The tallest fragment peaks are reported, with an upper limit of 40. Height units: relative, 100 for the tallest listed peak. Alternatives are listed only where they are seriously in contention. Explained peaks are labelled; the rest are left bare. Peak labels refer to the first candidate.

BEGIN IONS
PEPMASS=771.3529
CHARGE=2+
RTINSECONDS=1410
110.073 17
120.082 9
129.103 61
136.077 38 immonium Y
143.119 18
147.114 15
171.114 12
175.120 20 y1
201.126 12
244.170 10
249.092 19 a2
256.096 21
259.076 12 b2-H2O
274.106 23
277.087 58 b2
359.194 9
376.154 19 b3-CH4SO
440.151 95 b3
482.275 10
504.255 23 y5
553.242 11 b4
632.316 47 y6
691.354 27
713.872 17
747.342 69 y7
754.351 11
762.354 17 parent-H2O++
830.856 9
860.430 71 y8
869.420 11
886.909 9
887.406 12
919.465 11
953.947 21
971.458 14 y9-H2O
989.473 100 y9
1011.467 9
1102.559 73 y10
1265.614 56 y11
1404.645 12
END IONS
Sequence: M(ox)EYLELDQGSNAR
Confidence: 0.99
Close rivals: none
PTMs: oxidation on M1 | Chemical formula: C63H100N18O25S | Calculated mass: 1540.6828 Da | Precursor error: +5.5 ppm | Backbone bonds with an ion: 8 of 12 | Observed mass: 1540.691 Da | Order not shown by the fragments: M1-E2, G9-A12

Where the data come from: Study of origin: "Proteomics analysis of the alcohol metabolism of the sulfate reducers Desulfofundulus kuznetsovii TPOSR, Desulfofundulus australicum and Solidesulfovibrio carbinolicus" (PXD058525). Conditions of this sample: material: cells; genotype: wild type; treatment: electron donor: methanol; dose: 20 mM; medium: sulfate basal medium with cobalt and vitamin B12; time: mid-exponential phase. The protease here was trypsin. MS/MS on Orbitrap Exploris 480, fragmentation by HCD.